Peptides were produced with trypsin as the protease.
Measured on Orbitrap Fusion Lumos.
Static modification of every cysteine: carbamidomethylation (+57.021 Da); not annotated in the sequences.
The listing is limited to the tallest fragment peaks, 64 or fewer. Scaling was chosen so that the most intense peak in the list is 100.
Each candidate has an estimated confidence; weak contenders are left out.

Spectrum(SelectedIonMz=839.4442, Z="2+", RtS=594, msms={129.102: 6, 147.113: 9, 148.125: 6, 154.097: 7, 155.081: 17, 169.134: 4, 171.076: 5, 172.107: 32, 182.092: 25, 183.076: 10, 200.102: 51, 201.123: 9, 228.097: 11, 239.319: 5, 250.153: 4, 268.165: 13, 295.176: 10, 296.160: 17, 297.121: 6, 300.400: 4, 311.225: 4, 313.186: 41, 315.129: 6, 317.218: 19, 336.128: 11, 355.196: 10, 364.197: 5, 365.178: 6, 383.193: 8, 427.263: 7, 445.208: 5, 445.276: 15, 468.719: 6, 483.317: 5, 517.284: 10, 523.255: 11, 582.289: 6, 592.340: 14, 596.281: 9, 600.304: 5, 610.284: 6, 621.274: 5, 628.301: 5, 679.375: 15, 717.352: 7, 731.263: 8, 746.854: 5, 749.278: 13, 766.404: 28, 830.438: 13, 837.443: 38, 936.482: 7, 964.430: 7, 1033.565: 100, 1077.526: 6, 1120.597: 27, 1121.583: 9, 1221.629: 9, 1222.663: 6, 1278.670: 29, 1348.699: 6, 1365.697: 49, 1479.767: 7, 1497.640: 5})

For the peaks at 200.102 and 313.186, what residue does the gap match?
A residue mass of 113.084, that of leucine or isoleucine (L/I), matches the observed gap of 113.084.

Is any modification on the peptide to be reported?
No, there is none to report.

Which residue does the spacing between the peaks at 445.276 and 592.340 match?
Peak-to-peak difference 147.064; matches phenylalanine (F), residue mass 147.068.

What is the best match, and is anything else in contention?
QAISGTSPVASSFQGIK
Estimated probability: 0.99

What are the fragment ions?
129.102 (y1-H2O), 147.113 (y1), 172.107 (a2), 182.092 (b2-H2O), 183.076 (b2-NH3), 200.102 (b2), 201.123 (int IS), 268.165 (int PVA), 295.176 (b3-H2O), 296.160 (b3-NH3), 313.186 (b3), 317.218 (y3), 355.196 (int SPVA), 383.193 (b4-NH3), 427.263 (y4-H2O), 445.276 (y4), 517.284 (y10++), 592.340 (y5), 679.375 (y6), 766.404 (y7), 830.438 (prec-H2O++), 837.443 (y8), 1033.565 (y10), 1120.597 (y11), 1278.670 (y13), 1365.697 (y14)